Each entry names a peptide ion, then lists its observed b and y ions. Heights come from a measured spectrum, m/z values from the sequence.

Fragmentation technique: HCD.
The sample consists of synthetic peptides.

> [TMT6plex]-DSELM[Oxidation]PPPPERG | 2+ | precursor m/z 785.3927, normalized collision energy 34
232.140 25 y2
345.197 45 b1
375.201 3 y7++
432.229 17 b2
458.236 8 y4
555.289 18 y5
561.272 72 b3
652.341 21 y6
674.356 75 b4
747.877 3 b11++
749.394 100 y7
821.391 37 b5
896.429 3 y8
1009.514 4 y9
1225.588 3 y11

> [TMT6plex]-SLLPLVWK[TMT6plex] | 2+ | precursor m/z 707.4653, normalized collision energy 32
317.202 17 b1
376.276 21 y1
430.286 45 b2
436.284 2 y5++
543.370 96 b3
562.355 35 y2
640.423 2 b4
661.423 16 y3
753.507 12 b5
774.508 5 y4
852.576 20 b6
871.560 100 y5
984.644 13 y6
1038.655 4 b7
1097.728 6 y7

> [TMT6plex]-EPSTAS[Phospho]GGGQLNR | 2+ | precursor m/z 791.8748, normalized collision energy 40
175.119 40 y1
289.162 4 y2
359.213 100 b1
402.246 3 y3
456.266 5 b2
543.298 11 b3
644.347 12 y6
701.369 13 y7
715.382 5 b5

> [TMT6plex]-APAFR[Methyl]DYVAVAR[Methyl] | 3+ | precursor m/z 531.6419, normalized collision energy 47
189.135 100 y1
260.172 8 y2
301.207 66 b1
359.240 7 y3
398.260 12 b2
430.277 33 y4
451.258 23 b6++
469.297 49 b3
529.346 23 y5
532.790 14 b7++
582.324 15 b8++
598.333 3 y10++
616.366 17 b4
617.843 14 b9++
646.859 6 y11++
692.409 25 y6
807.436 28 y7

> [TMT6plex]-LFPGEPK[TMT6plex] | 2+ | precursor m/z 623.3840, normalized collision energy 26
343.254 71 b1
376.276 4 y1
378.726 4 y5++
452.260 14 y6++
473.328 70 y2
490.323 100 b2
587.375 2 b3
602.371 4 y3
644.397 3 b4
659.393 9 y4
756.445 98 y5
773.440 34 b5
903.514 32 y6